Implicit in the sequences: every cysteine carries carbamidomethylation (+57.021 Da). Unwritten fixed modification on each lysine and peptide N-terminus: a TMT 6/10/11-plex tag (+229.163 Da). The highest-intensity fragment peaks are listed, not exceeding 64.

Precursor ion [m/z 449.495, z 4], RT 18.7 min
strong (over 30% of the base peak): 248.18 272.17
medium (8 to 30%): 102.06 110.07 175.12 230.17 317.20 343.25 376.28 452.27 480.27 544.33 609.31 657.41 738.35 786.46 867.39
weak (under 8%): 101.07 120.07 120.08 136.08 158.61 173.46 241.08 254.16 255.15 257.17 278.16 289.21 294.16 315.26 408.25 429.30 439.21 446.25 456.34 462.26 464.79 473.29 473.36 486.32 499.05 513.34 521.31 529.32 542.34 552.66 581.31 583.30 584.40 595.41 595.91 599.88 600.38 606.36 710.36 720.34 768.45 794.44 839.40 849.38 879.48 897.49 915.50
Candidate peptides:
1) SYEEELAKDPR [confident, 99%]
Formula: C73[13C]8H129N17[15N]2O26
Calculated monoisotopic mass: 1793.9565 Da
Bond coverage: 8 of 10
From protein: Maltose/maltodextrin-binding periplasmic protein (malE, P0AEX9)
Neutral mass: 1793.951 Da
Order not shown by the fragments: A7-D9
Fragment matches: 175.12 y1, 272.17 y2, 408.25 y5(2+), 464.79 y6(2+), 529.32 y7(2+), 317.20 b1, 480.27 b2, 609.31 b3, 738.35 b4, 867.39 b5, 254.16 y2-H2O, 255.15 y2-NH3, 462.26 b2-H2O, 720.34 b4-H2O, 849.38 b5-H2O, 289.21 a1, 452.27 a2, 581.31 a3, 710.36 a4, 839.40 a5, 429.30 int. AK, 473.29 int. KD, 544.33 int. AKD, 657.41 int. LAKD, 102.06 immonium E, 136.08 immonium Y, 230.17 whole tag

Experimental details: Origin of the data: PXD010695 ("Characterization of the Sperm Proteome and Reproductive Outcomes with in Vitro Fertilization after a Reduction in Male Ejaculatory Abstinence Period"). The sample comes from Homo sapiens. Experimental condition: material: sperm from semen; clinical group: normal. The proteins were cleaved with trypsin. Precursors were fragmented using HCD; instrument: Orbitrap Fusion.